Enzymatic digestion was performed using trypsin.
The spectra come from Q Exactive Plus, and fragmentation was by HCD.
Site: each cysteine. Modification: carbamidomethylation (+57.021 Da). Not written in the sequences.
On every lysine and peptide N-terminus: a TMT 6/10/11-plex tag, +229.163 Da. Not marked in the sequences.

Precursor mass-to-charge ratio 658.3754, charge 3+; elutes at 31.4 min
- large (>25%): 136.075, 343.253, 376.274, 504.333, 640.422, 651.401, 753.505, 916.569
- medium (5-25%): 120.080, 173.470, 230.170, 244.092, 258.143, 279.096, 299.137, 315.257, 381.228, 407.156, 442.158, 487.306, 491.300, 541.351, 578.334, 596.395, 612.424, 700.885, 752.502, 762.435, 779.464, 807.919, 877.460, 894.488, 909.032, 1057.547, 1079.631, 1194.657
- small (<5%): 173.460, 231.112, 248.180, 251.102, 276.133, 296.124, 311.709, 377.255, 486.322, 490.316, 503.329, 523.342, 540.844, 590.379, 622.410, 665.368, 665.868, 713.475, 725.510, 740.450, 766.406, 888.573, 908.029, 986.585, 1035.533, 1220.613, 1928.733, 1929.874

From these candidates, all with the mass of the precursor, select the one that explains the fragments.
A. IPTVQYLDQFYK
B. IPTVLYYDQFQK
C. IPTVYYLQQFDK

IPTVLYYDQFQK, choice B. Matched b and y ions stand at 4 for A, 14 for B and 7 for C.

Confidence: almost certain
Peak assignments:
- 376.274: y1
- 504.333: y2
- 651.401: y3
- 779.464: y4
- 894.488: y5
- 1057.547: y6
- 1220.613: y7
- 343.253: b1
- 541.351: b3
- 640.422: b4
- 753.505: b5
- 916.569: b6
- 1079.631: b7
- 1194.657: b8
- 486.322: y2-H2O
- 487.306: y2-NH3
- 762.435: y4-NH3
- 877.460: y5-NH3
- 523.342: b3-H2O
- 622.410: b4-H2O
- 315.257: a1
- 612.424: a4
- 725.510: a5
- 888.573: a6
- 244.092: int(DQ)
- 251.102: int(YD-CO)
- 276.133: int(QF)
- 279.096: int(YD)
- 407.156: int(YDQ)
- 442.158: int(YYD)
- 120.080: immonium F
- 136.075: immonium Y
- 230.170: cleaved tag